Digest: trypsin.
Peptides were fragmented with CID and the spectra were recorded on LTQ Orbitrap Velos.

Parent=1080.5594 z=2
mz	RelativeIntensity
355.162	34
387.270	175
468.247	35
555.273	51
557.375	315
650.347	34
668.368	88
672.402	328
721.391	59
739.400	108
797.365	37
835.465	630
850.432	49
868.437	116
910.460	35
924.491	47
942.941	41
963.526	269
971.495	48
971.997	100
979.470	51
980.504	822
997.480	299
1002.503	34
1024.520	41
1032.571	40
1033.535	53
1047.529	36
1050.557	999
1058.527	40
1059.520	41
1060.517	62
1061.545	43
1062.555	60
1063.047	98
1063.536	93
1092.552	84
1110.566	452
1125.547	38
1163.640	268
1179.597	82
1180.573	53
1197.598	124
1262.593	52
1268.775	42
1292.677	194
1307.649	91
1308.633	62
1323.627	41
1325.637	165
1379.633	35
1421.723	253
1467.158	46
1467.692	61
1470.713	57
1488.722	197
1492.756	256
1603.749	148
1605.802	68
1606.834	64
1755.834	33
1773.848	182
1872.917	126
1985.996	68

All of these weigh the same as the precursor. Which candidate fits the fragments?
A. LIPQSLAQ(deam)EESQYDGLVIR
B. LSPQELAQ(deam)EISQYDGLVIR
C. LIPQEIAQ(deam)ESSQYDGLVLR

Candidate B, LSPQELAQ(deam)EISQYDGLVIR.

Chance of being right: 0.99
Annotation: 387.270 y3; 557.375 y5; 672.402 y6; 835.465 y7; 963.526 y8; 1050.557 y9; 1163.640 y10; 1292.677 y11; 1421.723 y12; 1492.756 y13; 980.504 y17++; 555.273 b5; 668.368 b6; 739.400 b7; 868.437 b8; 997.480 b9; 1110.566 b10; 1197.598 b11; 1488.722 b13; 1603.749 b14; 1773.848 b16; 1872.917 b17; 1985.996 b18; 1033.535 y9-NH3; 971.495 y17-H2O++; 971.997 y17-NH3++; 650.347 b6-H2O; 721.391 b7-H2O; 850.432 b8-H2O; 979.470 b9-H2O; 1092.552 b10-H2O; 1179.597 b11-H2O; 1180.573 b11-NH3; 1307.649 b12-H2O; 1308.633 b12-NH3; 1470.713 b13-H2O; 1755.834 b16-H2O; 355.162 int PQE; 468.247 int PQEL